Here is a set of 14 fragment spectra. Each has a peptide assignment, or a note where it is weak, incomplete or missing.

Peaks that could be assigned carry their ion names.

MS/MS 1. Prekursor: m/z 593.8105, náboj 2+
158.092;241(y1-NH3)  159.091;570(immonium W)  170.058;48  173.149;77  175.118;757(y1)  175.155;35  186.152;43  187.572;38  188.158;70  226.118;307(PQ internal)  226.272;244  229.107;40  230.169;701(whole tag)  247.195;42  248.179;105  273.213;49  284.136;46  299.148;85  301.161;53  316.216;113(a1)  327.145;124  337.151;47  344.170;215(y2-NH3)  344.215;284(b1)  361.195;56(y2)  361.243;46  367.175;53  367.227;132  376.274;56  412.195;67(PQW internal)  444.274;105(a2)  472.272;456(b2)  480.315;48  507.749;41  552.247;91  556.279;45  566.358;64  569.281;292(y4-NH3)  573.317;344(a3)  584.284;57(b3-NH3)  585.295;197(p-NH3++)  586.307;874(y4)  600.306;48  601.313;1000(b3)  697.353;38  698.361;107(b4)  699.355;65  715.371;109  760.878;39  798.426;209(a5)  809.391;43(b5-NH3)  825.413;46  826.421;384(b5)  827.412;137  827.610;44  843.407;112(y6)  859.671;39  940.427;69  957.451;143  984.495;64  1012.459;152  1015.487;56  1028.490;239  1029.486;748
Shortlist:
1. (tmt)-NQEPQWR [high, 99%]

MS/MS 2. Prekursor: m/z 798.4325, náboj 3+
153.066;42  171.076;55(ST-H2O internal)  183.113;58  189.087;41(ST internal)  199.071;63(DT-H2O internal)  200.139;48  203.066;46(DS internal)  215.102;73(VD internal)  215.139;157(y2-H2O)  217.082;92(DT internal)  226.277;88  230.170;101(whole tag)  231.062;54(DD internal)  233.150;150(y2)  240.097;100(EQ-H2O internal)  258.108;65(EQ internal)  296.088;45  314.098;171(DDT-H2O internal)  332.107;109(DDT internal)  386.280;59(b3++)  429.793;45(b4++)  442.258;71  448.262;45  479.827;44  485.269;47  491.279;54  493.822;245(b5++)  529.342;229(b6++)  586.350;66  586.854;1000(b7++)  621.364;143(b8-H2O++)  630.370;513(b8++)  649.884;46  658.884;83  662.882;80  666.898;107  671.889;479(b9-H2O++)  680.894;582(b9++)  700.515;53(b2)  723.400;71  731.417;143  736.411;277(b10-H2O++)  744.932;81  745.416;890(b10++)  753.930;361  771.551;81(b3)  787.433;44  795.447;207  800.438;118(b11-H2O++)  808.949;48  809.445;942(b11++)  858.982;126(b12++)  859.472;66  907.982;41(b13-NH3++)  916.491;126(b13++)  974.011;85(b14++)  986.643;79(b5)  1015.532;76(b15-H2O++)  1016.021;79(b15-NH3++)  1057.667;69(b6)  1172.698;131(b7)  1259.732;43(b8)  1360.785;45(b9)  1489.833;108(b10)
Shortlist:
1. (tmt)-K(tmt)LASQADSTEQVDDTILT [high, 99%]

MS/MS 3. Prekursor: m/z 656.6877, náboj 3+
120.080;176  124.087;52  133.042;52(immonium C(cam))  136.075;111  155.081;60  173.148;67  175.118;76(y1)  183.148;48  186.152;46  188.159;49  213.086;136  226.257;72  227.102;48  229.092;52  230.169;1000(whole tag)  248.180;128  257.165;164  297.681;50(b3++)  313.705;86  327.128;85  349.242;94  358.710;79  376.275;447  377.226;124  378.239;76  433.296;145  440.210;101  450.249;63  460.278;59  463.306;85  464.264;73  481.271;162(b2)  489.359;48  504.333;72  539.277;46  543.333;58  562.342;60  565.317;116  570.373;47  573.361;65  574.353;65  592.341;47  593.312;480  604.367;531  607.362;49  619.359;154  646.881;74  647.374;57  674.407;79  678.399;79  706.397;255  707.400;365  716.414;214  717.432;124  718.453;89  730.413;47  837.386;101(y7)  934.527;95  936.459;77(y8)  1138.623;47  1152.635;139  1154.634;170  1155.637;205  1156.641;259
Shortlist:
1. (tmt)-NHLLPDIVTC(cam)VQSSR [medium, 65%]

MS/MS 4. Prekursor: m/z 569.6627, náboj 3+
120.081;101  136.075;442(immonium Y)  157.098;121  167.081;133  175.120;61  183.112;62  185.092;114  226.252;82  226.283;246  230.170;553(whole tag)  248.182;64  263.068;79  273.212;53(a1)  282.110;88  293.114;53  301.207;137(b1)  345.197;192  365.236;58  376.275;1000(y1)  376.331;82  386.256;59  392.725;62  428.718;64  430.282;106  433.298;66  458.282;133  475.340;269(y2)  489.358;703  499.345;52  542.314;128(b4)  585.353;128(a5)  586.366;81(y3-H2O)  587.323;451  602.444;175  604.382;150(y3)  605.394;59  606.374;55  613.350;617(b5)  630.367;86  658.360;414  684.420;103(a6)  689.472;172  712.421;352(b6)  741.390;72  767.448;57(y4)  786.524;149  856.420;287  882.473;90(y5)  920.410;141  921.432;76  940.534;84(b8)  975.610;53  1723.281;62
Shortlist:
1. (tmt)-APSGAVLDYEVK(tmt) [high, 99%]

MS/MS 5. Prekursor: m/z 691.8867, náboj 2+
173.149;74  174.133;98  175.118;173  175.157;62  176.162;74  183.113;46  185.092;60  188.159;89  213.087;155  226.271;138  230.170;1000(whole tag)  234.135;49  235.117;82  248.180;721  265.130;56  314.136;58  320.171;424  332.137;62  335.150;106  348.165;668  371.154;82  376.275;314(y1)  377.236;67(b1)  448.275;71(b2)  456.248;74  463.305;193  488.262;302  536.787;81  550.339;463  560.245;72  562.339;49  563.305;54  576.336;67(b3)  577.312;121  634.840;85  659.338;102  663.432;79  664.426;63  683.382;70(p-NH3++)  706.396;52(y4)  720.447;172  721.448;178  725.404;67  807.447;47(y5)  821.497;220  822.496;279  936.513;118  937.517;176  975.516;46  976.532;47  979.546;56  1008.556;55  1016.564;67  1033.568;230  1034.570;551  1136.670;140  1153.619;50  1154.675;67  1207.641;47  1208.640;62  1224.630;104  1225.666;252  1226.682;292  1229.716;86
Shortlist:
1. (tmt)-FAQTSENK(tmt) [fairly high, 90%]

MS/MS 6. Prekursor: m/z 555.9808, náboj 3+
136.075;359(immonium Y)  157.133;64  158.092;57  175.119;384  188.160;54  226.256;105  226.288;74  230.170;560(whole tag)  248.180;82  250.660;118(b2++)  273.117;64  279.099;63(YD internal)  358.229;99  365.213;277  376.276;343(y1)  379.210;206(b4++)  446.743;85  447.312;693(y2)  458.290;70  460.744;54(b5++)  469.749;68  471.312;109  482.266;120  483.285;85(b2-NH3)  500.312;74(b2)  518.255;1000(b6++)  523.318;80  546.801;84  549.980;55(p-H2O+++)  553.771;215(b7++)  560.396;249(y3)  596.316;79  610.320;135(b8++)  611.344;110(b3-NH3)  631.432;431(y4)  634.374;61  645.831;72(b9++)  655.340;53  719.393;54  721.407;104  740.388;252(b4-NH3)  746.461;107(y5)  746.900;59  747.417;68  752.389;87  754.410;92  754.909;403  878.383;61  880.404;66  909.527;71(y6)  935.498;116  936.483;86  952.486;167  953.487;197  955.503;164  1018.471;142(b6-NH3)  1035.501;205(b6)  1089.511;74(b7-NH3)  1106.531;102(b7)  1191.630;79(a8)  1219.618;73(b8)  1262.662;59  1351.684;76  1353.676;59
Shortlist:
1. (tmt)-NRQEYDALAK(tmt) [high, 99%]

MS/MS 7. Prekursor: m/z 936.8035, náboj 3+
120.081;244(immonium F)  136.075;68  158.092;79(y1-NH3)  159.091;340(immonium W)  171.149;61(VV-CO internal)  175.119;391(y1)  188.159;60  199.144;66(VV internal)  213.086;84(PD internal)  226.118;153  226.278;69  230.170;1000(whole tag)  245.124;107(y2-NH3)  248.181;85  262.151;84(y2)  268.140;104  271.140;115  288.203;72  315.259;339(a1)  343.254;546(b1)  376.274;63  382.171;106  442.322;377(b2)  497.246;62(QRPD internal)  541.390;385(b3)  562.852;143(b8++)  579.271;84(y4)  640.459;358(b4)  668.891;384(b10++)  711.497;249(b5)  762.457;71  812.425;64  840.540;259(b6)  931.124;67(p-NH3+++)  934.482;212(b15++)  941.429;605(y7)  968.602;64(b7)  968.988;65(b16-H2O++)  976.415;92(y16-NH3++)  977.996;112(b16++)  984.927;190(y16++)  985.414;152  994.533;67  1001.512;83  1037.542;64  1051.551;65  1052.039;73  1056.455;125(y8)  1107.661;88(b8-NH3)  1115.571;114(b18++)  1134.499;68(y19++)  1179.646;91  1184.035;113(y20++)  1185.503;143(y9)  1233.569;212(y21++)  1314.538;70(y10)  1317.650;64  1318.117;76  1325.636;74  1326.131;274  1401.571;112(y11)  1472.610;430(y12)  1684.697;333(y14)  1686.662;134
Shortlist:
1. (tmt)-IVVVAEQRPDASEEDSFQWMSR [fairly high, 90%]

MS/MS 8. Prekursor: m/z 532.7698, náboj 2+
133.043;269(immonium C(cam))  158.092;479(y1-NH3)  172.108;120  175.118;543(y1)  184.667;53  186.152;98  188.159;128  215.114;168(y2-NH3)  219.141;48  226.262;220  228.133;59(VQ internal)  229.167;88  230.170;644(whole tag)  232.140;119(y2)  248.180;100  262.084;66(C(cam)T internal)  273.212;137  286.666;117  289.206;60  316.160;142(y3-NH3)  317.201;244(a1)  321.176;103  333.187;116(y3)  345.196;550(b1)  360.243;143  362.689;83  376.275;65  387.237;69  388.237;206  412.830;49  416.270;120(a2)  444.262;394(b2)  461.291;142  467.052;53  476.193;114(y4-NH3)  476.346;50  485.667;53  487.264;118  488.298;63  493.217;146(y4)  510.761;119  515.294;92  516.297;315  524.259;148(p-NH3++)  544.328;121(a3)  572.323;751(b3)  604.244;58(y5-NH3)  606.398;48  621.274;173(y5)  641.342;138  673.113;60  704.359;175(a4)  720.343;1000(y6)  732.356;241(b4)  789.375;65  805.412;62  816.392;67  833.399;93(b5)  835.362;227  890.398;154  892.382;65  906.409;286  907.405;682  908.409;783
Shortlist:
1. (tmt)-DVQC(cam)TGR [high, 99%]

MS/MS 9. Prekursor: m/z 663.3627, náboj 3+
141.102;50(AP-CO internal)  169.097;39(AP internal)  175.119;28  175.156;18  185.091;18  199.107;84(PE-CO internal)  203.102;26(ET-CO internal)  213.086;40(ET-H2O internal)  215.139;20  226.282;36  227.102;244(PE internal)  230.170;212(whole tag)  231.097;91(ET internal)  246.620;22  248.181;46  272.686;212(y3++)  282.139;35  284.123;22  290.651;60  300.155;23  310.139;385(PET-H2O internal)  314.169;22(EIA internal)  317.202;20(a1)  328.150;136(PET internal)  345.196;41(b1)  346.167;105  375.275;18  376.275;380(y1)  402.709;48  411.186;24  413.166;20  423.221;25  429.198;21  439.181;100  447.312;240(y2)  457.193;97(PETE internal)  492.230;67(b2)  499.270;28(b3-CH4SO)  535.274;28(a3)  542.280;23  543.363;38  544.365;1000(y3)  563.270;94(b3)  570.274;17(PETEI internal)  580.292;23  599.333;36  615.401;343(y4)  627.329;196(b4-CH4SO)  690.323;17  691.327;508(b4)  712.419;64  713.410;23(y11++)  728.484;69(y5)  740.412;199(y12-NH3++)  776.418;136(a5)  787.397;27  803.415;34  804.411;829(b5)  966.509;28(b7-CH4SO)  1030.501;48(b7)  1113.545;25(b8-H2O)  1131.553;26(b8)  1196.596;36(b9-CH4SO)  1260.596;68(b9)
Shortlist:
1. (tmt)-DM(ox)AQLPETEIAPAK(tmt) [high, 99%]

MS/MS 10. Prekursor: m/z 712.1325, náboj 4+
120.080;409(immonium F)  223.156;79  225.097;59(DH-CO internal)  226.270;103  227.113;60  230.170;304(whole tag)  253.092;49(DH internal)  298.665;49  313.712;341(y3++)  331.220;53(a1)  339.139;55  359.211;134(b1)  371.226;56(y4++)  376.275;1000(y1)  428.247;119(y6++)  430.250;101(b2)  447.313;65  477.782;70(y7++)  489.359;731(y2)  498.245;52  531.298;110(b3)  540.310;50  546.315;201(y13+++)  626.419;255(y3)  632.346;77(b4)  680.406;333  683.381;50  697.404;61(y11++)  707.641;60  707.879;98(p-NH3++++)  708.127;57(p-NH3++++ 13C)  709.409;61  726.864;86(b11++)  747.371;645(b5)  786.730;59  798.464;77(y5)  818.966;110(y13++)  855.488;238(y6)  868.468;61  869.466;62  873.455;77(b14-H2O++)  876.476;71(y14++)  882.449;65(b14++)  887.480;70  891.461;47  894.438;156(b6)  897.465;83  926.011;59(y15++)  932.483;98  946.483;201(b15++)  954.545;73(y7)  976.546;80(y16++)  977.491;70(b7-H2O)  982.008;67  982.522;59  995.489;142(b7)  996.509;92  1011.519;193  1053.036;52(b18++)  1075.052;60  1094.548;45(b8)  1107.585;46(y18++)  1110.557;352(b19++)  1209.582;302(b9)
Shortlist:
1. (tmt)-EATTDFTVDSRPLTQVGGDHIK(tmt) [high, 99%]

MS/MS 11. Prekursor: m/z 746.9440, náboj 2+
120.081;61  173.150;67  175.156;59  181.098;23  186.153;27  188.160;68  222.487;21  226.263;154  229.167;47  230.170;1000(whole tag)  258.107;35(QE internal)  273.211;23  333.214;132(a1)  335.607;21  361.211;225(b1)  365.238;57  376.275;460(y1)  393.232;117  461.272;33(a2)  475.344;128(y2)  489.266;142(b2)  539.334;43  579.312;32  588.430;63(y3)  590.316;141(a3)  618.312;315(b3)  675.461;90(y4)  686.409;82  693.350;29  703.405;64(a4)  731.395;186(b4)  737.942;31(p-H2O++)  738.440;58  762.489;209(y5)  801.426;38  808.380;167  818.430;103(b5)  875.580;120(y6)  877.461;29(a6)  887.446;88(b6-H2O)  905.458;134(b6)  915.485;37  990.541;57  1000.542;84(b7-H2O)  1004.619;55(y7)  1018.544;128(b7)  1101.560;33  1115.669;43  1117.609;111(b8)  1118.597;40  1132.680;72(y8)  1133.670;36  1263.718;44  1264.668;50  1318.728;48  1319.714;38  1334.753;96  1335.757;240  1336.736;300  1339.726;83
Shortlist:
1. (tmt)-MQEISSLVK(tmt) [high, 99%]

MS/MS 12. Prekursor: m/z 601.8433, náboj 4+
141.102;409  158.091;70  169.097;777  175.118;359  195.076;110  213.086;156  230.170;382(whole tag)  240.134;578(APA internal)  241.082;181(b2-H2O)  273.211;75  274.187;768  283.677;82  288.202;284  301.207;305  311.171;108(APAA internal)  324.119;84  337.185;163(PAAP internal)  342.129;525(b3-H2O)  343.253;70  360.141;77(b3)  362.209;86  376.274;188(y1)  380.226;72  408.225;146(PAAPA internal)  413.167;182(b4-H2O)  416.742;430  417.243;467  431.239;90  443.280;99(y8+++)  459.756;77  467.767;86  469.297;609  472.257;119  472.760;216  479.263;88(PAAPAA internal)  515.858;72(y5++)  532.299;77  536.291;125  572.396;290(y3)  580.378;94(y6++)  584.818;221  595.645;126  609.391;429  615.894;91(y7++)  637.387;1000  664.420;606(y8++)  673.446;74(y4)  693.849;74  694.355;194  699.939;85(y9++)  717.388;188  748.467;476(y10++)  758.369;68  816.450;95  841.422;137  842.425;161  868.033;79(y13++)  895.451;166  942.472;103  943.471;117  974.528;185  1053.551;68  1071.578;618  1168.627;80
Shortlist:
1. (ac)-SETAPAAPAAPAPAEK(tmt)TPVK(tmt) [high, 99%]

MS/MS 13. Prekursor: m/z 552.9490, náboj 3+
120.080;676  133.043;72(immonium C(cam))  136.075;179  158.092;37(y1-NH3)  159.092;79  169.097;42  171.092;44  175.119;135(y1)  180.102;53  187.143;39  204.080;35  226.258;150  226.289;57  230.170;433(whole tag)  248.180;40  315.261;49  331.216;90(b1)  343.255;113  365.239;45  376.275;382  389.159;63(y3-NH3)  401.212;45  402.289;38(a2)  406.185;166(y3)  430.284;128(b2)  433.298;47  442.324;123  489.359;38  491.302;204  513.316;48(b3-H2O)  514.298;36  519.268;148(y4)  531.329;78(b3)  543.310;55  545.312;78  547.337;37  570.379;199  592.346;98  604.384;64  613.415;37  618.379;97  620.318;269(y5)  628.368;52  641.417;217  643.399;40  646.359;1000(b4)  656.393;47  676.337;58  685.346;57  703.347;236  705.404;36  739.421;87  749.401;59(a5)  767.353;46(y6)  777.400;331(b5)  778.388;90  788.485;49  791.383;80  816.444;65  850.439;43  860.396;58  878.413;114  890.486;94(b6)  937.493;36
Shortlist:
1. (tmt)-TVTDMLM(ox)TIC(cam)AR [high, 99%]

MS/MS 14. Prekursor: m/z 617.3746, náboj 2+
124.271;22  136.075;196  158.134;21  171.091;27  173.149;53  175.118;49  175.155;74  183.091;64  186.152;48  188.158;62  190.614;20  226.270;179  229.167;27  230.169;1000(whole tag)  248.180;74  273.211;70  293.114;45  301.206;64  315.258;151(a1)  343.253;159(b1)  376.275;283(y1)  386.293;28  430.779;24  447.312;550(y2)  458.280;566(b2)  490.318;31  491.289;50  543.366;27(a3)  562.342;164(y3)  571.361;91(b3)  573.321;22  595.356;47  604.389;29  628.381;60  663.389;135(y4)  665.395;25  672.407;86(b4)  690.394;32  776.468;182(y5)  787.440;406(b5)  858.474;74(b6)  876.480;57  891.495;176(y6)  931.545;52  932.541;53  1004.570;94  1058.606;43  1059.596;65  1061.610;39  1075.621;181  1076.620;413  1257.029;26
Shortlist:
1. (tmt)-LDLTDAK(tmt) [high, 99%]

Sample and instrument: Organism(s): Homo sapiens. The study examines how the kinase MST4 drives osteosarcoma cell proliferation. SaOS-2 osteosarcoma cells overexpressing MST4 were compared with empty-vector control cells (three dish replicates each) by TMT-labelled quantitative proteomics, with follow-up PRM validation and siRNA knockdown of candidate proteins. Conditions of this sample: strain: SaOS-2; material: osteosarcoma cells; tmt mix: MST4 overexpression and empty vector control, three replicates each. Enzyme: trypsin. Acquired on Orbitrap Fusion with HCD.